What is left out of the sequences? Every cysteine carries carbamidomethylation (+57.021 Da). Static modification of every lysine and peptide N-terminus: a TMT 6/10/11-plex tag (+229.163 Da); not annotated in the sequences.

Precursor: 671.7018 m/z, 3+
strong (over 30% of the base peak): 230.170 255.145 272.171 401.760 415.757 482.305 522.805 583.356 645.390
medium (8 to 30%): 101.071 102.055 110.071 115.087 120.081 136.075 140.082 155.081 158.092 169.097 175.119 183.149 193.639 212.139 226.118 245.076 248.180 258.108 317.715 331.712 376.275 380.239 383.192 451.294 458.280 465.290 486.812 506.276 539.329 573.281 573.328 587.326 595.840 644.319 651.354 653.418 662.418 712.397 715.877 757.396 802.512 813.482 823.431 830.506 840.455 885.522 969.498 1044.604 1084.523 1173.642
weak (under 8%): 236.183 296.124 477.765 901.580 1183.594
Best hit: RLYPAVDEQETPLPR [0.99]
Mods: only the fixed ones
Elemental formula: C87[13C]4H146N23[15N]O27
Calculated mass: 2012.0894 Da
Mass error: -2.9 ppm
Bonds covered: 12 of 14
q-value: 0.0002
From protein: Ran-binding protein 9 (Ranbp9, P69566)
Protein positions: 78-92
Organism: Mus musculus
Observed mass: 2012.084 Da
Order not shown by the fragments: L2-Y3, P12-L13
Fragment matches: 522.805 (b7(2+)); 230.170 (tag ion); 255.145 (y2-17); 482.305 (y4); 415.757 (b5(2+)); 583.356 (y5); 272.171 (y2); 645.390 (b3-17); 712.397 (y6); 175.119 (y1); 380.239 (b4(2+)); 136.075 (immonium Y); 1084.523 (y9); 830.506 (b5); 101.071 (immonium Q); 969.498 (y8); 587.326 (b8(2+)); 1044.604 (b7); 840.455 (y7); 102.055 (immonium E); 651.354 (b9(2+)); 813.482 (b5-17); 465.290 (b6(2+)); 331.712 (b3(2+)); 169.097 (int PA); 823.431 (y7-17); 715.877 (b10(2+)); 662.418 (b3); 802.512 (a5); 757.396 (b11-18(2+)); 383.192 (int PAVD); 193.639 (b1(2+)); 245.076 (int DE); 258.108 (int EQ); 1173.642 (b8); 158.092 (y1-17); 1183.594 (y10)

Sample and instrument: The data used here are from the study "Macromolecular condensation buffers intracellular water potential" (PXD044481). The sample was taken from Mus musculus. The sample: material: primary lung fibroblasts; tmt channels: control, hypoosmotic, hyperosmotic, low temperature, high temperature (duplicates) mixed in one run. Protein digestion was performed with trypsin. These are HCD spectra acquired on Q Exactive.